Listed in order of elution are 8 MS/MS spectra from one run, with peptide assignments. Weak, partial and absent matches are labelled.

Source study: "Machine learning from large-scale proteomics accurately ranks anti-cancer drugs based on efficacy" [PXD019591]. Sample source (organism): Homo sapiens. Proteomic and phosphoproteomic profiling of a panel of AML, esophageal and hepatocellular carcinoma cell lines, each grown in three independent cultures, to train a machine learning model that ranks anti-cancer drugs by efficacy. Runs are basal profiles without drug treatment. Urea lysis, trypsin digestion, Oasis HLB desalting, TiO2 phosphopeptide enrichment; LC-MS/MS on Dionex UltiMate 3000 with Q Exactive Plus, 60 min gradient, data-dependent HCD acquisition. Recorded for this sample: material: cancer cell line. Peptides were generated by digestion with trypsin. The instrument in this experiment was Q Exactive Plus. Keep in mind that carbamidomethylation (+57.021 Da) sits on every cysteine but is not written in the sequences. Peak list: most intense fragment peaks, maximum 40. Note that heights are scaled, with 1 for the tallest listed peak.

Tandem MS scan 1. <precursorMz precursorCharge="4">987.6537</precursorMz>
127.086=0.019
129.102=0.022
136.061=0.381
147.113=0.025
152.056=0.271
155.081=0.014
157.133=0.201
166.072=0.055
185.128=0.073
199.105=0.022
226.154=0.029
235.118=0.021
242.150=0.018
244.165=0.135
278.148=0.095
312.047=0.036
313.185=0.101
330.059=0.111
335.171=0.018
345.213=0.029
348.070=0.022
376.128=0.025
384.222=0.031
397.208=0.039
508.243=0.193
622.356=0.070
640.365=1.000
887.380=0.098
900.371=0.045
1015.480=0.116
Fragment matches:
m/z 640.365: y(6)
m/z 157.133: a(2)
m/z 508.243: y(9) 2+
m/z 244.165: y(2)
m/z 1015.480: y(9)
m/z 313.185: b(3)
m/z 185.128: b(2)
m/z 622.356: y(6)-H2O
m/z 900.371: b(8)
m/z 397.208: int(PPTT)
m/z 384.222: b(4)
m/z 226.154: y(2)-H2O
m/z 345.213: y(3)
m/z 147.113: y(1)
m/z 376.128: int(PPT[Phospho])
m/z 129.102: y(1)-H2O
m/z 235.118: int(PH)
m/z 127.086: int(PG-CO)
m/z 242.150: int(LQ)
m/z 155.081: int(PG)
Interpretation: ALQADS[Phospho]PHSSSGMSEVHS[Phospho]PGEHSGQSQGPPT[Phospho]PPTTPK
Probability: 0.30
Also possible: ALQADS[Phospho]PHSSSGMSEVHSPGEHSGQS[Phospho]QGPPT[Phospho]PPTTPK (prob. 0.05); ALQADS[Phospho]PHSSSGMSEVHSPGEHS[Phospho]GQSQGPPT[Phospho]PPTTPK (prob. 0.05); ALQADS[Phospho]PHSSSGMS[Phospho]EVHSPGEHSGQSQGPPT[Phospho]PPTTPK (prob. 0.05); something else (prob. 0.55)
Neutral mass: 3946.586 Da

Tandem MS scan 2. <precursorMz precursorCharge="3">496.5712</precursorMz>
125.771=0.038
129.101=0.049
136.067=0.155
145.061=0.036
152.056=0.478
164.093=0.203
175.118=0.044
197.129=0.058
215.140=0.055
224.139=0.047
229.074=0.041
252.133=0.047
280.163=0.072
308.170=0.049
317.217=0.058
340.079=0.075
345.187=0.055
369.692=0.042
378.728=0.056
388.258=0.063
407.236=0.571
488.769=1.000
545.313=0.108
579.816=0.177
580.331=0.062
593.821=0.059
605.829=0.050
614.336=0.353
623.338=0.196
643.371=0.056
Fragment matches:
m/z 488.769: y(9) 2+
m/z 407.236: y(8) 2+
m/z 623.338: y(12)-H3PO4 2+
m/z 579.816: y(11)-H3PO4 2+
m/z 545.313: y(10) 2+
m/z 378.728: y(7) 2+
m/z 643.371: y(6)
m/z 175.118: y(1)
m/z 145.061: b(2)
Interpretation: GSSS[Phospho]LYGLGASRPR
Probability: 0.90
Also possible: GSS[Phospho]SLYGLGASRPR (prob. 0.10)
Neutral mass: 1486.692 Da; Order taken from the database: G1-S2, S3-S4, G9-P13

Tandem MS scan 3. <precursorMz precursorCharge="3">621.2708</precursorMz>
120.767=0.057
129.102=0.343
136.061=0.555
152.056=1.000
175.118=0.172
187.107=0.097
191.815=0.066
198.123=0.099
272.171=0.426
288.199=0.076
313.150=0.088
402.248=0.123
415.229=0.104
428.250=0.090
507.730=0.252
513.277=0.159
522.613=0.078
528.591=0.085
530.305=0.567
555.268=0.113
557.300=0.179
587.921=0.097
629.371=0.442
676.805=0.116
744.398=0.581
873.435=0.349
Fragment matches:
m/z 744.398: y(6)
m/z 530.305: y(4)
m/z 629.371: y(5)
m/z 873.435: y(7)
m/z 175.118: y(1)
m/z 513.277: y(4)-NH3
m/z 402.248: y(3)
m/z 198.123: b(2)-H3PO4
m/z 187.107: int(VS)
m/z 288.199: y(2)
Interpretation: S[Phospho]KSM[Oxidation]SDVSAEDVQNLR
Probability: 0.50
Also possible: SKS[Phospho]M[Oxidation]SDVSAEDVQNLR (prob. 0.15); SKSM[Oxidation]S[Phospho]DVSAEDVQNLR (prob. 0.15); SKSM[Oxidation]SDVS[Phospho]AEDVQNLR (prob. 0.15)
Neutral mass: 1860.791 Da

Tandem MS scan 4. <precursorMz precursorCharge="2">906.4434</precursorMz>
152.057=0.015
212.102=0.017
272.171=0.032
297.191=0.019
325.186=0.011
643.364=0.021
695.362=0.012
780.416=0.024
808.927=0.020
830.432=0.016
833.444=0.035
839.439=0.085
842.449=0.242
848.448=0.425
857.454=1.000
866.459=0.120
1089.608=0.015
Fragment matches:
m/z 857.454: precursor-H3PO4 2+
m/z 272.171: y(2)
m/z 780.416: y(16)-H3PO4 2+
m/z 643.364: y(6)
m/z 808.927: y(17)-H3PO4 2+
m/z 297.191: a(4)
m/z 212.102: b(3)
m/z 1089.608: y(10)
m/z 695.362: y(14)-H3PO4 2+
m/z 325.186: b(4)
Interpretation: PGGLGS[Phospho]SSLYGLGASRPR
Probability: 0.35
Also possible: PGGLGSSS[Phospho]LYGLGASRPR (prob. 0.25); PGGLGSS[Phospho]SLYGLGASRPR (prob. 0.25)
Neutral mass: 1810.872 Da

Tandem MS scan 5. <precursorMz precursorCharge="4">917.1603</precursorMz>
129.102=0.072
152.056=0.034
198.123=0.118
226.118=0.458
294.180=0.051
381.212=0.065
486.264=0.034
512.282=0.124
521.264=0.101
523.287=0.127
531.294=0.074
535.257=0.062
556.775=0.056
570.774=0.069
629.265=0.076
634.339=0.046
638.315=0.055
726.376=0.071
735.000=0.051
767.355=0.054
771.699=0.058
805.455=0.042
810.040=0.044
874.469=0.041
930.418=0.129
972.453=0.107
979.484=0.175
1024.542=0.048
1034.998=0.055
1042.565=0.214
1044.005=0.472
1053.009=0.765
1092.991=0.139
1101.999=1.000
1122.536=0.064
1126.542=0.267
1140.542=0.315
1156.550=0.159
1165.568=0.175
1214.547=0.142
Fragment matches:
m/z 1101.999: y(19) 2+
m/z 1053.009: y(19)-H3PO4 2+
m/z 226.118: int(PQ)
m/z 1140.542: b(11)-H3PO4
m/z 1126.542: y(10)
m/z 1165.568: y(21)-H3PO4 2+
m/z 1214.547: y(21) 2+
m/z 1092.991: y(19)-H2O 2+
m/z 930.418: y(8)
m/z 523.287: y(5)
m/z 512.282: b(5)-H3PO4
m/z 198.123: int(PQ-CO)
m/z 972.453: b(9)-H3PO4
m/z 629.265: int(PPVS[Phospho]PA)
m/z 129.102: y(1)-H2O
m/z 726.376: int(PTEERL)
m/z 570.774: b(11)-H3PO4 2+
m/z 381.212: y(3)
m/z 535.257: b(10)-H3PO4 2+
m/z 638.315: y(6)
m/z 767.355: y(7)
m/z 294.180: y(2)
m/z 735.000: y(19) 3+
m/z 810.040: y(21) 3+
m/z 805.455: b(8)-H3PO4
Interpretation: AKTQT[Phospho]PPVS[Phospho]PAPQPTEERLPSS[Phospho]PVYEDAASFK
Probability: 0.60
Also possible: AKTQT[Phospho]PPVS[Phospho]PAPQPTEERLPS[Phospho]SPVYEDAASFK (prob. 0.15); AKT[Phospho]QTPPVS[Phospho]PAPQPTEERLPSS[Phospho]PVYEDAASFK (prob. 0.10); something else (prob. 0.15)
Neutral mass: 3664.612 Da

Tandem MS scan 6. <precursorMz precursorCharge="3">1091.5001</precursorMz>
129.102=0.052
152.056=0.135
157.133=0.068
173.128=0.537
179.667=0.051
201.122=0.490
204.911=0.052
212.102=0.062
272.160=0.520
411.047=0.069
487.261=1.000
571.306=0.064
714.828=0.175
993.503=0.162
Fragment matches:
m/z 487.261: y(5)
m/z 173.128: a(2)
m/z 272.160: b(3)
m/z 201.122: b(2)
m/z 714.828: y(14) 2+
m/z 212.102: int(PGG)
Interpretation: TVAISDAAQLPHDYCTTPGGT[Phospho]LFSTTPGGTR
Probability: 0.30
Also possible: SLAESELRSAPYEFPEES[Phospho]PIEQLEERR as its M+1 isotope (prob. 0.05); something else (prob. 0.65)
Neutral mass: 3271.478 Da

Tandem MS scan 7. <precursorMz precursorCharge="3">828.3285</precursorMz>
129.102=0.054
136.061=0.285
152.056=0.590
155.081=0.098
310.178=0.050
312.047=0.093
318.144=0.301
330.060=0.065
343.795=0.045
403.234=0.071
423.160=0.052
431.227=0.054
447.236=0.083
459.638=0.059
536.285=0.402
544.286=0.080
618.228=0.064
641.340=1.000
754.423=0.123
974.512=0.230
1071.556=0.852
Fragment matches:
m/z 641.340: y(5)
m/z 1071.556: y(9)
m/z 536.285: y(9) 2+
m/z 318.144: int(PGY)
m/z 974.512: y(8)
m/z 754.423: y(6)
m/z 155.081: int(PG)
m/z 447.236: y(3)
m/z 544.286: y(4)
m/z 129.102: y(1)-H2O
m/z 431.227: int(PGYL)
m/z 310.178: y(2)
Interpretation: S[Phospho]QSS[Phospho]S[Phospho]QGDNPLAPGYLPPHYK
Probability: 0.25
Also possible: S[Phospho]QS[Phospho]SS[Phospho]QGDNPLAPGYLPPHYK (prob. 0.25); S[Phospho]QS[Phospho]S[Phospho]SQGDNPLAPGYLPPHYK (prob. 0.20); SQS[Phospho]S[Phospho]S[Phospho]QGDNPLAPGYLPPHYK (prob. 0.15); something else (prob. 0.15)
Neutral mass: 2481.964 Da

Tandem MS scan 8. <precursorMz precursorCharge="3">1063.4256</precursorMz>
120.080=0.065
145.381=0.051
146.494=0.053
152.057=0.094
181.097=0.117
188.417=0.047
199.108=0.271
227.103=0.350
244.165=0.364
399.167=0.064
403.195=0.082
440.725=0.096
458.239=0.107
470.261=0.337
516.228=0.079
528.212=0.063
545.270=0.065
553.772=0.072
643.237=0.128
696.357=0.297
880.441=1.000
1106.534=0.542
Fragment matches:
m/z 880.441: y(8)
m/z 1106.534: y(10)
m/z 244.165: y(2)
m/z 227.103: int(PE)
m/z 470.261: y(4)
m/z 696.357: y(6)
m/z 199.108: int(PT)
m/z 643.237: int(PWDED)
m/z 181.097: int(PT-H2O)
m/z 440.725: y(8) 2+
m/z 516.228: b(5)-H2O
m/z 553.772: y(10) 2+
m/z 120.080: Imm-F
m/z 399.167: int(PWD)
m/z 528.212: int(PWDE)
Interpretation: GMPTFPWDEDPEEDGS[Phospho]PDPEPSPEPEPK
Probability: 0.55
Also possible: something else (prob. 0.45)
Neutral mass: 3187.255 Da